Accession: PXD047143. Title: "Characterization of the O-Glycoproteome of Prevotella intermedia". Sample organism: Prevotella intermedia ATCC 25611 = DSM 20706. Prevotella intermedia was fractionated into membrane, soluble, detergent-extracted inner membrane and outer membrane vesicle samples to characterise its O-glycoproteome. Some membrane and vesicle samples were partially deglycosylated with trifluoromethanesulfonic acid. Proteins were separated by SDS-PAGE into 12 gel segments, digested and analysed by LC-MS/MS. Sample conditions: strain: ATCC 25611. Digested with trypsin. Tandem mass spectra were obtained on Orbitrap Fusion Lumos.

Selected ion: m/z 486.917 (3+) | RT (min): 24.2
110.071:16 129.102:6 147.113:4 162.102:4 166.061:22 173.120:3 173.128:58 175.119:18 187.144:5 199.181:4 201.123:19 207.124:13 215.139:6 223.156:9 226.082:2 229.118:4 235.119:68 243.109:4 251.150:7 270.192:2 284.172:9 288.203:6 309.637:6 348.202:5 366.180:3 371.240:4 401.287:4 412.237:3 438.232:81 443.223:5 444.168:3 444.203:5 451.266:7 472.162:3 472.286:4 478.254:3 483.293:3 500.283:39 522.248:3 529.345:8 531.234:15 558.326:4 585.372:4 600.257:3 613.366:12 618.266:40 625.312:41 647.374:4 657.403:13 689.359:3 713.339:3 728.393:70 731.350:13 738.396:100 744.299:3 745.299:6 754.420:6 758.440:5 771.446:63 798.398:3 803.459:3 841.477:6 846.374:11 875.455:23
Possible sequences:
#1 RITELDLSSC[Carbamidomethyl]HK 0.99
Modified residues: carbamidomethylation on C10; Molecular formula: C60H103N19O21S; Theoretical neutral mass: 1457.7297 Da; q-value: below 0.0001; Neutral mass: 1457.729 Da
Identified fragments:
imm(H)	110.071
y1-H2O	129.102
y1	147.113
b2	270.192
y2	284.172
y5++	309.637
y6++	366.180
b3	371.240
b7-H2O++	412.237
y3	444.203
SSC[Carbamidomethyl]H internal	472.162
a4	472.286
b4	500.283
y4	531.234
a5	585.372
y5-H2O	600.257
b5	613.366
y5	618.266
y6-H2O	713.339
b6	728.393
y6	731.350
b7	841.477
y7	846.374